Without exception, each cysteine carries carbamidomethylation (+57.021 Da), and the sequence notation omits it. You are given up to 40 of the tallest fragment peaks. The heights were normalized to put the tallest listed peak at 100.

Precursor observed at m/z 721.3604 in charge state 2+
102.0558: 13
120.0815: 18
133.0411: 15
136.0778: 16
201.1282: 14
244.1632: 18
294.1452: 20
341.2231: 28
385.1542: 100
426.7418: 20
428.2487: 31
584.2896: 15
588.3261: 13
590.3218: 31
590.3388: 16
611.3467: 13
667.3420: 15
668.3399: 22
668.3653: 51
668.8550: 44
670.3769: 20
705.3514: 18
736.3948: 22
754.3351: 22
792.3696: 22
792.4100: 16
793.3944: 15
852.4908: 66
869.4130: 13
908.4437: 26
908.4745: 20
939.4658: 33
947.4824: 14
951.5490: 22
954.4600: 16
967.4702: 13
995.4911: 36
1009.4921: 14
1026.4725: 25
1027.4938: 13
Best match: SGFSQHQNKSPPK
Certainty: highly likely
Competing matches: none found
Modifications: none
Error: -3.3 ppm
Matched intensity: 14%
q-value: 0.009
Species: Homo sapiens
Measured neutral mass: 1440.706 Da
Order not fixed by the main ion series: S1-Q7, N8-K9, P12-K13
Assigned peaks:
* 428.2487 = y4
* 341.2231 = y3
* 754.3351 = b7-H2O
* 670.3769 = y6
* 120.0815 = immonium F
* 244.1632 = y2

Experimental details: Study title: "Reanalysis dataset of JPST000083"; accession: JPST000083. Derived from Homo sapiens. The sample: strain: 414C2 induced pluripotent stem cell line; material: cells. The proteins were cleaved with trypsin. Acquisition instrument: TripleTOF 5600.